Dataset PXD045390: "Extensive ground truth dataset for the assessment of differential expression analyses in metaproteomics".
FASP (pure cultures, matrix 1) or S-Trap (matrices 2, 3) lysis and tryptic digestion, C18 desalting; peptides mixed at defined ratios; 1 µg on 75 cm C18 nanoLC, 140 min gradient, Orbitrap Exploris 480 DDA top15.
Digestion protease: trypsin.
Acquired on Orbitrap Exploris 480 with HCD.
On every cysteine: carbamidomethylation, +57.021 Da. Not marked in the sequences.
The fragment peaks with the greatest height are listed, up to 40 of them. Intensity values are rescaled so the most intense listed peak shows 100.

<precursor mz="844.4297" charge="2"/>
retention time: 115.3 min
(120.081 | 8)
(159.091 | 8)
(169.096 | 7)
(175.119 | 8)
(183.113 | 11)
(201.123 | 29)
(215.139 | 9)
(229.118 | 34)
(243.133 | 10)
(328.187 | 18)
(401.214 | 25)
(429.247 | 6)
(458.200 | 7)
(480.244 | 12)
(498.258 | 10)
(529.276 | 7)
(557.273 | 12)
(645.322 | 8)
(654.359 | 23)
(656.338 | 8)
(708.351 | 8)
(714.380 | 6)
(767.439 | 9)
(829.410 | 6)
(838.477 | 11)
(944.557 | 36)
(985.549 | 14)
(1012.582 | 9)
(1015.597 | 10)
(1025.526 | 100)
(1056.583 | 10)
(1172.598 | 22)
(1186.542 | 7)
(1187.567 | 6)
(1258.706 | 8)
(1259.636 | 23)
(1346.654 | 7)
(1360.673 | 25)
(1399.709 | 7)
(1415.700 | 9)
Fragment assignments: 175.119 (y1) | 401.214 (y3) | 714.380 (y6) | 829.410 (y7) | 1025.526 (y9) | 1172.598 (y10) | 1259.636 (y11) | 1360.673 (y12) | 229.118 (b2) | 328.187 (b3) | 498.258 (b5-18) | 645.322 (b6-18) | 201.123 (a2) | 120.081 (Imm-F)
Top hit: DIVTSFPVDEALPER
Confidence: very strong, 99%
Mods: none | Formula: C75H118N18O26 | Precursor error: -1.0 ppm | Matched intensity: 54% | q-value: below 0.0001